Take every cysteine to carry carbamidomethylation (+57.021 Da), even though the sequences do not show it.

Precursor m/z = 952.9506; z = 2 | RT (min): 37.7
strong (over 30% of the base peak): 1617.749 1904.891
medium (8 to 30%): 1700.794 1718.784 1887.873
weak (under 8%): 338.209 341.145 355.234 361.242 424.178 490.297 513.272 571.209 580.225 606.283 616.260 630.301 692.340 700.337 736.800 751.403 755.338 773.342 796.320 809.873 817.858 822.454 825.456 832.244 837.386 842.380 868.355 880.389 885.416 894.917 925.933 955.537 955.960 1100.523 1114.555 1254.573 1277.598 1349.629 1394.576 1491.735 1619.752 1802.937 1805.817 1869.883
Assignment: VSTPQDYYEANFELTK
Chance of being right: 0.99
Next best: none in contention
Monoisotopic mass: 1903.8840 Da
Mass error: +1.4 ppm
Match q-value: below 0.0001
Interpreted peaks:
m/z 361.242: y3
m/z 751.403: y6
m/z 1114.555: y9
m/z 1277.598: y10
m/z 1617.749: y13
m/z 1718.784: y14
m/z 1805.817: y15
m/z 513.272: b5
m/z 630.301: y10-H2O^2
m/z 1700.794: y14-H2O
m/z 894.917: y15-NH3^2
m/z 773.342: b7-H2O
m/z 1904.891: p
m/z 341.145: internal-PQD
m/z 796.320: internal-PQDYYE

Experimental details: The biological source of the sample is Flavobacterium johnsoniae. Protein digestion was performed with trypsin. Source instrument: timsTOF Pro.